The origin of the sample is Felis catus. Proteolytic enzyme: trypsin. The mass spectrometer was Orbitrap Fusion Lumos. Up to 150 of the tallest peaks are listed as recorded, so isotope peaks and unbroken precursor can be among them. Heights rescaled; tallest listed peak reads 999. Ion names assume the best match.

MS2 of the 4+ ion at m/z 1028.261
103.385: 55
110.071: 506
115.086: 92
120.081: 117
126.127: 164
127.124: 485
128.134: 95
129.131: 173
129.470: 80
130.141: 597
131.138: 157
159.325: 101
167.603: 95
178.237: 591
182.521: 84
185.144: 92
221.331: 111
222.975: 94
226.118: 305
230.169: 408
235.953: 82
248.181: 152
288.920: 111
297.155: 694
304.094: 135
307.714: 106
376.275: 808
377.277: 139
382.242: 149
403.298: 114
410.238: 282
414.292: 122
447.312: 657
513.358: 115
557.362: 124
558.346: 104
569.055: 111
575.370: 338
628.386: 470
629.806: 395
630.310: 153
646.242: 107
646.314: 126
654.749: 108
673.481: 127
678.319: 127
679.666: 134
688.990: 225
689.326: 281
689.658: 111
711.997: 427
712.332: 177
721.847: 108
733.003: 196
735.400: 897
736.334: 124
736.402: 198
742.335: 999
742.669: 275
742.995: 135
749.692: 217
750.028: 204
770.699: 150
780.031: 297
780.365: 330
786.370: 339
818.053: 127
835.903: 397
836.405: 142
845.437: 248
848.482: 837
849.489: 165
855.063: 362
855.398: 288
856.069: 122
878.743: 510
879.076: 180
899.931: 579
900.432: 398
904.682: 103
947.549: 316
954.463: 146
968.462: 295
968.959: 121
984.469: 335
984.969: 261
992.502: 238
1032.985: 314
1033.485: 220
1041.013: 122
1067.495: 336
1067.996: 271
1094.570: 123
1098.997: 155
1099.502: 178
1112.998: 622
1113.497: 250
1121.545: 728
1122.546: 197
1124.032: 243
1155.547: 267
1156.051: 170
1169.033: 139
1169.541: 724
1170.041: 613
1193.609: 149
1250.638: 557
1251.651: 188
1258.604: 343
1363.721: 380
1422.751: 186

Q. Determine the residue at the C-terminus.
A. Lysine (K).

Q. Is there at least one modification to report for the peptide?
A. Yes, as follows: a TMT 6/10/11-plex tag on the N-terminus, carbamidomethylation on C5, carbamidomethylation on C17, carbamidomethylation on C29 and a TMT 6/10/11-plex tag on K32.

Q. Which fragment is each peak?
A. 376.275 y1+, 447.312 y2+, 575.370 y3+, 735.400 y4+, 848.482 y5+, 947.549 y6+, 1193.609 y8+, 1250.638 y9+, 1363.721 y10+, 414.292 b2+, 513.358 b3+, 628.386 b4+, 845.437 b6+, 992.502 b7+, 1121.545 b8+, 1258.604 b9+, 629.806 b9++, 721.847 b11++, 786.370 b12++, 835.903 b13++, 899.931 b14++, 968.462 b15++, 1032.985 b16++, 688.990 b16+++, 1112.998 b17++, 742.335 b17+++, 1169.541 b18++, 780.031 b18+++, 855.063 b20+++, 878.743 b21+++, 557.362 y3-H2O+, 558.346 y3-NH3+, 226.118 internal PQ, 297.155 internal PQA, 304.094 internal GMD, 410.238 internal IPQA, 678.319 internal PSEVQH, 110.071 immonium H, 120.081 immonium F, 230.169 intact tag, 126.127 tag reporter, 127.124 tag reporter, 128.134 tag reporter, 129.131 tag reporter, 130.141 tag reporter, 131.138 tag reporter, 377.277 y1+ isotope, 630.310 b9++ isotope, 689.326 b16+++ isotope, 689.658 b16+++ 2nd isotope, 736.402 y4+ isotope, 742.669 b17+++ isotope, 780.365 b18+++ isotope, 836.405 b13++ isotope, 849.489 y5+ isotope, 855.398 b20+++ isotope, 879.076 b21+++ isotope, 900.432 b14++ isotope, 968.959 b15++ isotope, 1033.485 b16++ isotope, 1113.497 b17++ isotope, 1122.546 b8+ isotope, 1170.041 b18++ isotope, 1251.651 y9+ isotope

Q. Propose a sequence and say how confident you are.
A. [TMT6plex]-AIVDC[Carbamidomethyl]GFEHPSEVQHEC[Carbamidomethyl]IPQAILGMDVLC[Carbamidomethyl]QAK[TMT6plex] - high, 99%

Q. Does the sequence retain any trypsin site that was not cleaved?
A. Zero missed sites.

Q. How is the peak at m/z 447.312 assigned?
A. At m/z 447.312: y2+, corresponding to the last 2 residues (AK), charge 1+.